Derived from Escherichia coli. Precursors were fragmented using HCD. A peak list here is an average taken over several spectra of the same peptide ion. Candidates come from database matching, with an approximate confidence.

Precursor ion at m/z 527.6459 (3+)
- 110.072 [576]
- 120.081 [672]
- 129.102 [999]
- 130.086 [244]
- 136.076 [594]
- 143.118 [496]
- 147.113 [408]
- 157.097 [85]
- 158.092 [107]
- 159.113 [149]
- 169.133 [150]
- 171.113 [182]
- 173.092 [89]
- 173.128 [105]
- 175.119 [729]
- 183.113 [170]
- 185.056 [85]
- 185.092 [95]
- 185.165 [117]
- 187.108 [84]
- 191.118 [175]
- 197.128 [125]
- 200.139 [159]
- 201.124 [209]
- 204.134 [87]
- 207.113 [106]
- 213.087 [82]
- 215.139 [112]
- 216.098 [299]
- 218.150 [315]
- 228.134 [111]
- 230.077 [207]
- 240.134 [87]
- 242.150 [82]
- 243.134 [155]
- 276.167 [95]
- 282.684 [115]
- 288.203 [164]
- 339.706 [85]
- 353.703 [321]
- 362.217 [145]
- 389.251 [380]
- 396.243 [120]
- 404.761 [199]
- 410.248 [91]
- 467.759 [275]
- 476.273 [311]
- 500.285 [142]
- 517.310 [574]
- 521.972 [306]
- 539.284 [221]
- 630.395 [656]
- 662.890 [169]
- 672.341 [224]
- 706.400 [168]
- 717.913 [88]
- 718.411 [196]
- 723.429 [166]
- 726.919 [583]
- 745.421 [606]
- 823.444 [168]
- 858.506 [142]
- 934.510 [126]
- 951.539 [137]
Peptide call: KQRPVNLDLQTIR (high, 99%)
PTMs: none
Chemical formula: C68H121N23O20
Monoisotopic mass: 1579.9158 Da
Backbone bonds with an ion: 9 of 12
Stretches of unproven order: R3-N6
Annotated peaks: 120.081 b2-H2O^2+ | 158.092 y1-NH3 | 169.133 int(PV-CO) | 175.119 y1 | 197.128 int(PV) | 200.139 int(NL-CO) | 215.139 int(TI) | 228.134 int(NL) | 240.134 b2-NH3 | 242.150 int(LQ) | 288.203 y2 | 353.703 b6-NH3^2+ | 362.217 b6^2+ | 389.251 y3 | 410.248 b7-NH3^2+ | 467.759 b8-NH3^2+ | 476.273 b8^2+ | 500.285 y4-NH3 | 517.310 y4 | 521.972 precursor-NH3^3+ | 539.284 int(PVNLD) | 630.395 y5 | 662.890 y11^2+ | 706.400 b6-NH3 | 717.913 y12-H2O^2+ | 718.411 y12-NH3^2+ | 723.429 b6 | 726.919 y12^2+ | 745.421 y6 | 858.506 y7 | 934.510 b8-NH3 | 951.539 b8